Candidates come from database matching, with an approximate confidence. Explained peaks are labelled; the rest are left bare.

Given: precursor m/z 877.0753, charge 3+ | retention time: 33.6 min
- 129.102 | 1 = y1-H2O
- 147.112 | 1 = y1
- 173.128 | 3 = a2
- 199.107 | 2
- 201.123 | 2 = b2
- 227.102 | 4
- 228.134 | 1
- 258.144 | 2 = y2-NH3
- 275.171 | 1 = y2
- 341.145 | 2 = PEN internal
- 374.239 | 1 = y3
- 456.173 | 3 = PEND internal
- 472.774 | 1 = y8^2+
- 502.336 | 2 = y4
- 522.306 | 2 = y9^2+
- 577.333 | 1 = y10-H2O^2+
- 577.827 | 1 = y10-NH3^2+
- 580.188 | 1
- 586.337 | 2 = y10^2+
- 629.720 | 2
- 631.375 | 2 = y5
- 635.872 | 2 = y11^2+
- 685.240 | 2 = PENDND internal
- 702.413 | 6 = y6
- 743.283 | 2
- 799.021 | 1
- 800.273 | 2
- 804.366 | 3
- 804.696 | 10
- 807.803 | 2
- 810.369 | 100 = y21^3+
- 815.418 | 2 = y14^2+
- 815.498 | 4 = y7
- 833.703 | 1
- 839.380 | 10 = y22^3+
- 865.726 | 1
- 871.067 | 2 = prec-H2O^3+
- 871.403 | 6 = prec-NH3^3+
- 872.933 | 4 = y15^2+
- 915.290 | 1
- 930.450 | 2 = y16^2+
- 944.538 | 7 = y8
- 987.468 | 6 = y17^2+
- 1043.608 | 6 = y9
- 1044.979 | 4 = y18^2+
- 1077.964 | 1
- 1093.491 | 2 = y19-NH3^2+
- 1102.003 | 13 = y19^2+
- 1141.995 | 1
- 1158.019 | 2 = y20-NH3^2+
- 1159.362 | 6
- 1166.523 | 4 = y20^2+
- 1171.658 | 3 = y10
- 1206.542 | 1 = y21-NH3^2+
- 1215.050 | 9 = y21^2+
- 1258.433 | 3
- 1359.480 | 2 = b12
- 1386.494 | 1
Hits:
#1 LSPENDNDDDEDVQVELAEKVQK (0.99)
Formula: C108H173N29O47; Precursor mass error: +0.1 ppm; Share of listed intensity explained: 83%; Bond coverage: 20 of 22; Order not shown by the fragments: D10-D12

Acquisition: Recorded for this sample: run type: standard. Fragmentation was carried out by HCD. Origin: chemical peptide synthesis.